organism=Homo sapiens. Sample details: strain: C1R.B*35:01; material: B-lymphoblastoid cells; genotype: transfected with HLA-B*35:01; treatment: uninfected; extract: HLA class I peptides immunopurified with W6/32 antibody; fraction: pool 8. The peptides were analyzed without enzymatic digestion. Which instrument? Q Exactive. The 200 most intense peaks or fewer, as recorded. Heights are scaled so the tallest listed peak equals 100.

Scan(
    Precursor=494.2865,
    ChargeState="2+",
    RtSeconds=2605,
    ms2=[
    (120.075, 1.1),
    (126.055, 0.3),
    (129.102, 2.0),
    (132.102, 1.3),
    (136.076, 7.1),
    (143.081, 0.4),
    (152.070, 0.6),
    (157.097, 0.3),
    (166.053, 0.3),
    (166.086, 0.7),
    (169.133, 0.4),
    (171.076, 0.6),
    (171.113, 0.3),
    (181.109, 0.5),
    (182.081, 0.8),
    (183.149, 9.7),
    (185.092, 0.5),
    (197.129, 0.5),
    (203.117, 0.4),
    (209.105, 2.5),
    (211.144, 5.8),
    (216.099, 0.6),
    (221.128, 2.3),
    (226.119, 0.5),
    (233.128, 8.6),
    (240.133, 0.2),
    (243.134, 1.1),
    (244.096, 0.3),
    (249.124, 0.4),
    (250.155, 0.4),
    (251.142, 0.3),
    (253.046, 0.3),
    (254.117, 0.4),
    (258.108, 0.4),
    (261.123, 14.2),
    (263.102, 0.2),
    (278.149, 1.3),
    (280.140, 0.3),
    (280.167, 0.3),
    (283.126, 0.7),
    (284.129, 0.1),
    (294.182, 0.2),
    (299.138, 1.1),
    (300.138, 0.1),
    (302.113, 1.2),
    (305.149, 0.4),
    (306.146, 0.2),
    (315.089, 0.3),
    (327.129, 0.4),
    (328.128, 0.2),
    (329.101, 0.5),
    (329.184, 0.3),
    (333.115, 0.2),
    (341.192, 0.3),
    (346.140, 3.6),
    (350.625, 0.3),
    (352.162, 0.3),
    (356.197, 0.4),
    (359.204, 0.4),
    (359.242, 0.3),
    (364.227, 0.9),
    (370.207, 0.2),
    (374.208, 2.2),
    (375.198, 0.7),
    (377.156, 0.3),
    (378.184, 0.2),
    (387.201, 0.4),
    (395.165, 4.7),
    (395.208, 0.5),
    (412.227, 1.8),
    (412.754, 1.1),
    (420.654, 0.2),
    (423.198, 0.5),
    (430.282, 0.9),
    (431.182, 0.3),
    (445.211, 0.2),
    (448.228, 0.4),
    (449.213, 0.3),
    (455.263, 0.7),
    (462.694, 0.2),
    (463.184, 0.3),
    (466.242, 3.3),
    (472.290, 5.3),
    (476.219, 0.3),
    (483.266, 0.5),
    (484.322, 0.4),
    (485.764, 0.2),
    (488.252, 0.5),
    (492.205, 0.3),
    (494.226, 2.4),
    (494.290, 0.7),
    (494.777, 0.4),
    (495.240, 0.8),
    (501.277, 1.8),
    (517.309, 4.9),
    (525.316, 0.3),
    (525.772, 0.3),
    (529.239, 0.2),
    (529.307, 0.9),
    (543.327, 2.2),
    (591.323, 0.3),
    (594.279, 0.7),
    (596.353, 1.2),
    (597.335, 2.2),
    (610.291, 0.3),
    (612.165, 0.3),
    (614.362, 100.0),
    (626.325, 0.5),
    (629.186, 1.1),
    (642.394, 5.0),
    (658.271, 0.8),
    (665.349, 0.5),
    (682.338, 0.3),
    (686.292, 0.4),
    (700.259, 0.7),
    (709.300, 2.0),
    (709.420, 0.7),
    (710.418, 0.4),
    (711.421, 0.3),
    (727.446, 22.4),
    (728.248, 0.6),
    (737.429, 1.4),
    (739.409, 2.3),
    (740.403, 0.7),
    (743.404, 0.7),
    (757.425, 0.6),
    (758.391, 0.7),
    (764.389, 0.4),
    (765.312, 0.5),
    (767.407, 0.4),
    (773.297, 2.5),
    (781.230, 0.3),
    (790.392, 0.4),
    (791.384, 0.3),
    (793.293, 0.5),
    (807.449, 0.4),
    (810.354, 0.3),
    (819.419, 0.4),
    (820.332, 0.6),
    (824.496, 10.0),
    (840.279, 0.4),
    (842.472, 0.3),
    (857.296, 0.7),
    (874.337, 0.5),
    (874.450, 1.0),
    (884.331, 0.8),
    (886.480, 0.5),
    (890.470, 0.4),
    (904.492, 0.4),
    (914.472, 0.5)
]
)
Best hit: YPLPSARAL
Probability correct: 99%
Elemental formula: C46H74N12O12
Calculated monoisotopic mass: 986.5549 Da
Error: +3.6 ppm
Share of listed intensity explained: 67%
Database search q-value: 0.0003
Organism: Homo sapiens
Labelled peaks: 614.362: y(6), 727.446: y(7), 261.123: b(2), 824.496: y(8), 183.149: int PL-CO, 233.128: a(2), 136.076: immonium Y, 211.144: int PL, 517.309: y(5), 597.335: y(6)-NH3, 374.208: b(3), 412.227: int PSAR, 132.102: y(1), 596.353: y(6)-H2O, 412.754: y(8)^2, 364.227: y(7)^2, 430.282: y(4), 185.092: int PS, 483.266: int PSARA, 250.155: y(5)-H2O^2, 356.197: b(3)-H2O, 157.097: int PS-CO, 359.242: y(3)